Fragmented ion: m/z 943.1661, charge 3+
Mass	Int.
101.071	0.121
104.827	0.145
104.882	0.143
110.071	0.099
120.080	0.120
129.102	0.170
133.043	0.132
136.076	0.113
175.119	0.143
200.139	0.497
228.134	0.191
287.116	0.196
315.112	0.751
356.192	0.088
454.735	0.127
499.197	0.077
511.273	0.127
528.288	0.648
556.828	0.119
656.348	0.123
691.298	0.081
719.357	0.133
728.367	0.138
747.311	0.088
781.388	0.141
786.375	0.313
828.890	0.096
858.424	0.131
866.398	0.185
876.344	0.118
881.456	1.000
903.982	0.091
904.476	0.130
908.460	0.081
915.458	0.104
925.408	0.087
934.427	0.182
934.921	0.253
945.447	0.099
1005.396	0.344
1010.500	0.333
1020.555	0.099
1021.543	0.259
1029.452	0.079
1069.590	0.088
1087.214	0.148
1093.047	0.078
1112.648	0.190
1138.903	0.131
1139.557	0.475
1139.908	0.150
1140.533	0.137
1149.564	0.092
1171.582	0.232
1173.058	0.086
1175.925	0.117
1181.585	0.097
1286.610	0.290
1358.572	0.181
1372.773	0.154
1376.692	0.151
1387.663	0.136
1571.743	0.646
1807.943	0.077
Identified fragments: 1112.65: y10 | 556.83: y10 2+ | 1372.77: y12 +PY | 903.98: y16 2+ | 908.46: b8 | 454.74: b8 2+ | 1021.54: b9 +L | 511.27: b9 2+ | 728.37: b13 2+ | 858.42: b15 2+ +PY | 1093.05: b19 2+ | 1149.56: b20 2+ +I | 129.10: y1-H2O | 1020.56: y18-NH3 2+ | 719.36: b13-H2O 2+ | 101.07: Q immonium | 110.07: H immonium | 136.08: Y immonium | 904.48: y16 2+ M+1
Assignment: TLN(deam)RN(deam)GLHLPSYSPYPQMIIVVQGK
Match confidence: leaning, 70%
Alternatives: -
Observed mass: 2826.476 Da

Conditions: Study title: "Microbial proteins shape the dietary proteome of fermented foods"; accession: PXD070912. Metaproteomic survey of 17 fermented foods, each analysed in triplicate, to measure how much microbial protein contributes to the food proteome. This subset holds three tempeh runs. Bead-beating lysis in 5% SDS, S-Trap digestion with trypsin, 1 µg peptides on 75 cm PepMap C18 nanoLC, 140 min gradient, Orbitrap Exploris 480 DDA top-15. Recorded for this sample: material: tempeh; extract: SDS lysate, S-Trap tryptic peptides. Peptides were generated by digestion with trypsin. Instrument = Orbitrap Exploris 480; fragmentation = HCD.